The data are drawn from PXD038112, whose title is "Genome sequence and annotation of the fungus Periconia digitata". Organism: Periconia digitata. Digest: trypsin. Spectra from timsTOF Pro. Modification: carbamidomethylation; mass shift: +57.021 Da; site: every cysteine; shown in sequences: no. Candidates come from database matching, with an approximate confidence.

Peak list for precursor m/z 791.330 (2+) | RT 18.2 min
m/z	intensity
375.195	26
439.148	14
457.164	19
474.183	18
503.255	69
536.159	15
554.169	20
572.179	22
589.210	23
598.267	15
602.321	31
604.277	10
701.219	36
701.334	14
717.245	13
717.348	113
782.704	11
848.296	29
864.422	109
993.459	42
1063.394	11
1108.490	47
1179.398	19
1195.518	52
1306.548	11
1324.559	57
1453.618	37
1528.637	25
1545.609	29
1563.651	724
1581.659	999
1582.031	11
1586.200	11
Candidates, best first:
  QEESDEFDVQEAR 0.99
Elemental formula: C64H96N18O29; Intensity explained: 65%; Taxon: Periconia digitata
Peak labels:
375.195	26	y3
439.148	14	unknown
457.164	19	b4-17
474.183	18	b4
503.255	69	y4
536.159	15	unknown
554.169	20	unknown
572.179	22	b5-17
589.210	23	b5
598.267	15	y10^2
602.321	31	y5
604.277	10	unknown
701.219	36	b6-17
701.334	14	unknown
717.245	13	unknown
717.348	113	y6
782.704	11	unknown
848.296	29	b7-17
864.422	109	y7
993.459	42	y8
1063.394	11	unknown
1108.490	47	y9
1179.398	19	unknown
1195.518	52	y10
1306.548	11	y11-18
1324.559	57	y11
1453.618	37	y12
1528.637	25	unknown
1545.609	29	unknown
1563.651	724	unknown
1581.659	999	parent
1582.031	11	unknown
1586.200	11	unknown